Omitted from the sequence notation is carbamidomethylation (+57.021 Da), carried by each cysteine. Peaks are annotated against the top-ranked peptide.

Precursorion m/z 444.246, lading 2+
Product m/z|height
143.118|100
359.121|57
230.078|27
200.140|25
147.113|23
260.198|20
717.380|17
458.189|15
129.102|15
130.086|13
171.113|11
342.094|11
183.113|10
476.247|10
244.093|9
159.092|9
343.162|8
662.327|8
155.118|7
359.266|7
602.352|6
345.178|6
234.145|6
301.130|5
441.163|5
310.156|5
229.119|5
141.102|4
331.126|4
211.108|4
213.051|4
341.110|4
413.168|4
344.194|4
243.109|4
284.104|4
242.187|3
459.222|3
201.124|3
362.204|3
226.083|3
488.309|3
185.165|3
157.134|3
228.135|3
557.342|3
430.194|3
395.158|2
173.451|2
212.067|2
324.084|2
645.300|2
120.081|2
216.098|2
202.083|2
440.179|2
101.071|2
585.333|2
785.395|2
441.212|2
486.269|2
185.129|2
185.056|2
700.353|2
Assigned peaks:
147.113  y1 +K
260.198  y2 +I
359.266  y3 +V
488.309  y4 +E
602.352  y5 +N
717.380  y6 +D
171.113  b2 +GL
129.102  y1-H2O
130.086  y1-NH3
242.187  y2-H2O
700.353  y6-NH3
143.118  a2
341.110  internal-DNE-H2O
343.162  internal-LDN
359.121  internal-DNE
458.189  internal-DNEV
Peptide candidates:
1. GLDNEVIK (99%)
Mods: none; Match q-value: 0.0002; Protein: DNA polymerase III, beta subunit (dnaN, D5RFT5)

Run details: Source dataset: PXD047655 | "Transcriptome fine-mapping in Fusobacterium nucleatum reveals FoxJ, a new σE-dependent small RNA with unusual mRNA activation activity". The specimen is from Fusobacterium nucleatum subsp. nucleatum ATCC 23726. Conditions of this sample: strain: ATCC 23726; material: cells; genome: NZ_CP028109.1. Protease: trypsin. The instrument in this experiment was Orbitrap Fusion; ions were fragmented by HCD.